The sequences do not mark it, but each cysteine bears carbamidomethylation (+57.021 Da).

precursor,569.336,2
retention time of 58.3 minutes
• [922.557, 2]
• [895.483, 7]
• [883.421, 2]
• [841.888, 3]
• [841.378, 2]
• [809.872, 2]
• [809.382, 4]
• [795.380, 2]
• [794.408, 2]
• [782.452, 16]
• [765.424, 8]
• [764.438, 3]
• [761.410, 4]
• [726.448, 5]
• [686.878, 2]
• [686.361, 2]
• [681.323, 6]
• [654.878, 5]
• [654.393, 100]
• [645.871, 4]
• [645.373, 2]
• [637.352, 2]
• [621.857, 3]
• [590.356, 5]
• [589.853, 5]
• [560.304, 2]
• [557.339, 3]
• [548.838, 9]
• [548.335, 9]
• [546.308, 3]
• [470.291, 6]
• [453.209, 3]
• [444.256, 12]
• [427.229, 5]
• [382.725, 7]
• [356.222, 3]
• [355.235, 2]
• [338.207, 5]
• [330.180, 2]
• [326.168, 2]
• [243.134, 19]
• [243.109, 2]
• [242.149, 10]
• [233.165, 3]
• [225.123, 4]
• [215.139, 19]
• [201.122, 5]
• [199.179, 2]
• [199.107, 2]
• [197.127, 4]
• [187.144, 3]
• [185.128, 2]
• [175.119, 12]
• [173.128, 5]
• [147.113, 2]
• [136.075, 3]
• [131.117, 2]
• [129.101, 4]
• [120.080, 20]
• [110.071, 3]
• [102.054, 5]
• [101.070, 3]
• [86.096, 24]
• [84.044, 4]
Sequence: ELLQPLPTAR
Conf.: 99%
Also possible: none close
Cleavages seen: 6 of 9
Source protein: Trs120/TRAPPC9 first Ig-like domain-containing protein (TGME49_268330, S8GIF5)
Position in protein: 2764-2773
Taxon: Toxoplasma gondii
Measured neutral mass: 1136.657 Da
Stretches of unproven order: E1-L2, P7-A9
Ion assignments: {"175.119": "y1", "444.256": "y4", "557.339": "y5", "654.393": "y6", "782.452": "y7", "243.134": "b2", "356.222": "b3", "330.180": "y3-NH3", "427.229": "y4-NH3", "764.438": "y7-H2O", "765.424": "y7-NH3", "382.725": "y7-H2O++", "225.123": "b2-H2O", "338.207": "b3-H2O", "102.054": "a1", "215.139": "a2", "199.107": "internal PT", "242.149": "internal LQ", "355.235": "internal LLQ", "84.044": "imm. E-H2O", "86.096": "imm. L/I", "101.070": "imm. Q"}

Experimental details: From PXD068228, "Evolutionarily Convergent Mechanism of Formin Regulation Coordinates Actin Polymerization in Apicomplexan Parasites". The sample was sourced from Toxoplasma gondii ME49. The sample: strain: ME49; extract: in-gel tryptic digest. Proteins were cut into peptides with trypsin. For these measurements the instrument was Orbitrap Eclipse.